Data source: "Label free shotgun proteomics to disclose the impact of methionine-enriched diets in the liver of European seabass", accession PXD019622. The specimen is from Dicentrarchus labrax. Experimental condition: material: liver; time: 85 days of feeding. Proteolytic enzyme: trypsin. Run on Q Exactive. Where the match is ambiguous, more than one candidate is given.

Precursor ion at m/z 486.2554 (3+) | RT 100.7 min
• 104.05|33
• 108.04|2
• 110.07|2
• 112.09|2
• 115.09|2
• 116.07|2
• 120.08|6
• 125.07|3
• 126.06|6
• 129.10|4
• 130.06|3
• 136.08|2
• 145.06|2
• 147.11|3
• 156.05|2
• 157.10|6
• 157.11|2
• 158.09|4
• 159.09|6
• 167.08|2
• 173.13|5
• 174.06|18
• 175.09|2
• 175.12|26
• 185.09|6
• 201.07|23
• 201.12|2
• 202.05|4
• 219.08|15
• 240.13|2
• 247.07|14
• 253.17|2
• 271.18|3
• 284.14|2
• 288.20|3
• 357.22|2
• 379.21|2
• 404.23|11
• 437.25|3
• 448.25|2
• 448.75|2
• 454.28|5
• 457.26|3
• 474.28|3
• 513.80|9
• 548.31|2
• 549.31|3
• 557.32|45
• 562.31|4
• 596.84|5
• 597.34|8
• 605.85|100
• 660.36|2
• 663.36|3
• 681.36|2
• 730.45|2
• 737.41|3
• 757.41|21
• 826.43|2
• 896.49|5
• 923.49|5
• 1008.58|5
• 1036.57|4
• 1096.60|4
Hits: {"MDPSIRPWWIR": 0.99}
Formula: C68H101N19O15S; Calculated monoisotopic mass: 1455.7445 Da; Explained intensity: 75%; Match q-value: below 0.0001; Source protein: C-type lectin domain-containing protein (A0A8C4EP26); Location: 181-191; Taxon: Dicentrarchus labrax; Precursor neutral mass: 1455.744 Da; Order taken from the database: none
Peaks accounted for:
mz,ion
104.05,imm(M)
112.09,imm(R-NH3)
157.10,int PS-CO
157.11,y1-H2O
158.09,y1-NH3
159.09,imm(W)
167.08,int PS-H2O
173.13,int SI-CO
175.12,y1
185.09,int PS
201.12,int SI
219.08,a2
247.07,b2
271.18,y2-NH3
284.14,int PW
288.20,y2
357.22,int SIR
379.21,y5^2
404.23,y9^3
448.75,y6-NH3^2
454.28,int PSIR
457.26,y6^2
474.28,y3
513.80,y7^2
548.31,y8-H2O^2
557.32,y8^2
596.84,y9-H2O^2
597.34,y9-NH3^2
605.85,y9^2
660.36,y4
663.36,y10^2
737.41,int PSIRPW
757.41,y5
896.49,y6-NH3
1096.60,y8-NH3